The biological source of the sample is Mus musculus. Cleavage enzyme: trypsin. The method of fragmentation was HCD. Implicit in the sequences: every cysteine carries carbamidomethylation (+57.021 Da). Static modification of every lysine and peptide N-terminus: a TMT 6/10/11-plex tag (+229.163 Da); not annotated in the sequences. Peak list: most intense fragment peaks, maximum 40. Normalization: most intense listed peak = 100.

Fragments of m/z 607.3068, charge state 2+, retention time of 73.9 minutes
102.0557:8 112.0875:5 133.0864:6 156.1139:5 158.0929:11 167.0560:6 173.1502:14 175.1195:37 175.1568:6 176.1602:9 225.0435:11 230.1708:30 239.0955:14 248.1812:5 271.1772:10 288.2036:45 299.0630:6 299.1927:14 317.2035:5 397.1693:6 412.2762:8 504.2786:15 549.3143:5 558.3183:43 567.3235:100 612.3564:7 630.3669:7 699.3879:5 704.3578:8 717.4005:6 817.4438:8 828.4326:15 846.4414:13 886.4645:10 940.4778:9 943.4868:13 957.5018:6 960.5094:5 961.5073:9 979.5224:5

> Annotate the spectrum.
102.0557 -> imm(E), 112.0875 -> imm(R-NH3), 158.0929 -> y1-NH3, 175.1195 -> y1, 230.1708 -> intact tag, 271.1772 -> y2-NH3, 288.2036 -> y2, 397.1693 -> b1, 412.2762 -> b2-H3PO4, 504.2786 -> y4, 558.3183 -> precursor-H3PO4++, 612.3564 -> b4-H3PO4, 699.3879 -> b5-H3PO4, 704.3578 -> y6, 817.4438 -> y7, 828.4326 -> b6-H3PO4

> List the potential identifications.
- S[Phospho]LAESELR [99%]

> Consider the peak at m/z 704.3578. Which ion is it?
The ion observed at m/z 704.3578 is y6. It represents the last 6 residues (AESELR), charge 1+.

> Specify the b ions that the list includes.
b1.

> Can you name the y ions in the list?
y1, y2, y4, y6 and y7.